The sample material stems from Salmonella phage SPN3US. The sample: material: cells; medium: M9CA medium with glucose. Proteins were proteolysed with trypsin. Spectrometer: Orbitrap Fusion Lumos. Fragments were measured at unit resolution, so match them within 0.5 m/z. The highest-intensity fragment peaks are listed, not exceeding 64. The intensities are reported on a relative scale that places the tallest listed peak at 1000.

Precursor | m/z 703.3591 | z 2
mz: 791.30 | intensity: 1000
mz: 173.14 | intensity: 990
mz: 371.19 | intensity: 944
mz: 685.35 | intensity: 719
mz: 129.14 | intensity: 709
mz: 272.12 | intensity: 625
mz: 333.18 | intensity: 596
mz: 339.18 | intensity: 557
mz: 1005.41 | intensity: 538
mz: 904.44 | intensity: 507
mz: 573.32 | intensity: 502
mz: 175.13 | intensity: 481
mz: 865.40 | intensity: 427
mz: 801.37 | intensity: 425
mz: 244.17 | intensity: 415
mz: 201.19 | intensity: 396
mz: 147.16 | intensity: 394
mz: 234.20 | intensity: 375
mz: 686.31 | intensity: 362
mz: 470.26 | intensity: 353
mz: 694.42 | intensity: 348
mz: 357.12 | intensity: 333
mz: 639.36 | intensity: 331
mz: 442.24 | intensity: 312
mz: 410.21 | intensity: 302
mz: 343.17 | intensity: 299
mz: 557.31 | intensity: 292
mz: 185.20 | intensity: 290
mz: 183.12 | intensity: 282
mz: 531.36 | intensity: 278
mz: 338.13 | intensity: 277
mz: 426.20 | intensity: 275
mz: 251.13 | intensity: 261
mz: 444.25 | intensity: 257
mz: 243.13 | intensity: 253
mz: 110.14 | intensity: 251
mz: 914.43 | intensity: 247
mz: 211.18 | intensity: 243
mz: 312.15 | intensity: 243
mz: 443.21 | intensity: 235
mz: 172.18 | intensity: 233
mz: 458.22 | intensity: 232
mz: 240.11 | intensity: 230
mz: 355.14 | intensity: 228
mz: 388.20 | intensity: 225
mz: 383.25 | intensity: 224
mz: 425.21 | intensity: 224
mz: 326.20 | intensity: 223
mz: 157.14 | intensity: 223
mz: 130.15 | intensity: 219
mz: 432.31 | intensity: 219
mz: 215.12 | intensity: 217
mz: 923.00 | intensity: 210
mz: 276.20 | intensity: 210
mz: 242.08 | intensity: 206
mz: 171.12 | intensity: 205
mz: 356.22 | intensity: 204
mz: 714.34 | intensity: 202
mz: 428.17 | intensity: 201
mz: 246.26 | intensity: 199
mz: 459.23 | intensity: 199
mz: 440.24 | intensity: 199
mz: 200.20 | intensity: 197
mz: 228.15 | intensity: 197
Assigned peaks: {"157.14": "y1-H2O", "175.13": "y1", "201.19": "a2", "211.18": "b2-H2O", "339.18": "b3-H2O or y6^2", "357.12": "b3", "388.20": "y3", "410.21": "b4-H2O", "428.17": "b4", "694.42": "precursor-H2O^2", "865.40": "y8"}
Leading candidate: EVQALSTAM(ox)ANVR (near certain, 99%)
Modifications: oxidation on M9
Chemical formula: C57H100N18O21S
Mass error: +0.4 ppm
Cleavages seen: 5 of 12
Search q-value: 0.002